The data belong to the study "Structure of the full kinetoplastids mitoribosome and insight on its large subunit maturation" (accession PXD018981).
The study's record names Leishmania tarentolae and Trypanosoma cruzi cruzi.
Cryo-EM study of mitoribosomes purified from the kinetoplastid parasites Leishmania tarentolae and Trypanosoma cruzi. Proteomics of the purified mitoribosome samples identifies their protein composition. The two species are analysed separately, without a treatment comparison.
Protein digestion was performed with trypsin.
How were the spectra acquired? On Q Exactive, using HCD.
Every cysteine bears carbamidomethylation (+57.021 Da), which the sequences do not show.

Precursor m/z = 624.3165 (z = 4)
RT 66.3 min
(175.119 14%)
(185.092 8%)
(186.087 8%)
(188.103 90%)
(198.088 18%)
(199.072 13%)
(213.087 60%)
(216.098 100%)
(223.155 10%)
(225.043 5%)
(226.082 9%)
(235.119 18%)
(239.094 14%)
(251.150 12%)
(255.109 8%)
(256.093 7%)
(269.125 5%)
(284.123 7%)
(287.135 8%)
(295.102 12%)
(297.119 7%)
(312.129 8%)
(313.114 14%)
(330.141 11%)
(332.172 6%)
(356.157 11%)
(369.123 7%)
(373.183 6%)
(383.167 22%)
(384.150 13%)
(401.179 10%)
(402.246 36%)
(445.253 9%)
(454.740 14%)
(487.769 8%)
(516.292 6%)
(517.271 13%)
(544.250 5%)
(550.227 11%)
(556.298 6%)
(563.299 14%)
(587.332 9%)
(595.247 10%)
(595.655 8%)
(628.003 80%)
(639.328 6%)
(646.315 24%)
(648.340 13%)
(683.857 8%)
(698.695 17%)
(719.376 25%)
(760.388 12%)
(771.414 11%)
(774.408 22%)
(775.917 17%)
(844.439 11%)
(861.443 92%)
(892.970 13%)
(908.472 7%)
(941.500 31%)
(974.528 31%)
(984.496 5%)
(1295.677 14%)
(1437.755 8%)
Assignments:
175.119	y1 +R
402.246	y3 +VQ
517.271	y4 +D
646.315	y5 +E
774.408	y6 +K
861.443	y7 +S
974.528	y8 +L
487.769	y8^2
556.298	y9^2 +H
1295.677	y11 +PS
648.340	y11^2
683.857	y12^2 +A
1437.755	y13 +A
719.376	y13^2
775.917	y14^2 +I
844.439	y15^2 +H
563.299	y15^3
892.970	y16^2 +P
595.655	y16^3
941.500	y17^2 +P
628.003	y17^3
698.695	y19^3 +PD
760.388	y22^3 +GGA
216.098	b2 +NT
330.141	b4 +GG
401.179	b5 +A
639.328	y11-H2O^2
198.088	b2-H2O
199.072	b2-NH3
255.109	b3-H2O
256.093	b3-NH3
312.129	b4-H2O
313.114	b4-NH3
383.167	b5-H2O
384.150	b5-NH3
595.247	b7-H2O
188.103	a2
373.183	a5
185.092	int(PS)
186.087	int(GGA)
213.087	int(PD)
223.155	int(HI-CO)
235.119	int(PH)
251.150	int(HI)
284.123	int(APD)
287.135	int(TGGA)
332.172	int(PPH)
445.253	int(PPHI)
516.292	int(PPHIA)
544.250	int(PDPPH)
587.332	int(PPHIAA)
Rank 1: NTGGAPDPPHIAAPSHLSKEDVQR (very high, 99%)
Mods: none | Chemical formula: C106H168N34O36 | Calculated mass: 2493.2360 Da | Error: +0.3 ppm | Intensity explained: 89% | Backbone bonds with an ion: 18 of 23 | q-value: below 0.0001 | Species: Leishmania tarentolae